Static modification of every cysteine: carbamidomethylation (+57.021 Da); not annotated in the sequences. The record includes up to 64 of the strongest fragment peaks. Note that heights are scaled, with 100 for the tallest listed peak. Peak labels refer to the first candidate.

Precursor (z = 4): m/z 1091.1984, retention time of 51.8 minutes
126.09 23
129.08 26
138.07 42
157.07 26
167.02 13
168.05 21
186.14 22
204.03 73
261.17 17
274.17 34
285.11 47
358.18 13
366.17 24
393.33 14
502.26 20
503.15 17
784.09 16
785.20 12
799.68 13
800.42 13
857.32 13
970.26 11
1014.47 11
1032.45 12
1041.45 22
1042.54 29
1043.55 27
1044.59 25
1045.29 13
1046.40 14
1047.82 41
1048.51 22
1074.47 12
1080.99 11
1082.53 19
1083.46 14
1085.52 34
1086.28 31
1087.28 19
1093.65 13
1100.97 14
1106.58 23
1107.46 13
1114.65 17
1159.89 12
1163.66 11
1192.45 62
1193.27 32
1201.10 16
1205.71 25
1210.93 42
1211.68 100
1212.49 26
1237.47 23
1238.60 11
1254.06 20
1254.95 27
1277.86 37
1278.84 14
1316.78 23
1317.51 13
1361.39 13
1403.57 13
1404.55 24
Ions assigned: 1211.68: b22^2, 204.03: y2, 285.11: b3, 1210.93: y33^3, 1277.86: y35^3, 157.07: b2, 129.08: a2 or y1-H2O, 1237.47: y23^2, 186.14: y2-H2O, 1254.06: y34^3, 1114.65: y20-H2O^2, 261.17: y3, 1403.57: y13, 1045.29: b10 or y10
Peptide call: GVQMDAEGPCGERPCEN[Deamidated]GGICFLLDGHPTCDCSTTGYGGK via the M+1 peak (confidence 0.70); none of these (confidence 0.30)
Precursor neutral mass: 4360.764 Da (M+1 peak)

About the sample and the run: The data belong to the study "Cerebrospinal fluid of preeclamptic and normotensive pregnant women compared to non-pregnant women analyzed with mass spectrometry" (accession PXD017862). The material is from Homo sapiens. Protease for the digest: trypsin. For these measurements the instrument was Orbitrap Fusion Lumos and fragmentation was done by HCD. Fragment masses are of low resolution, good to about 0.5 m/z.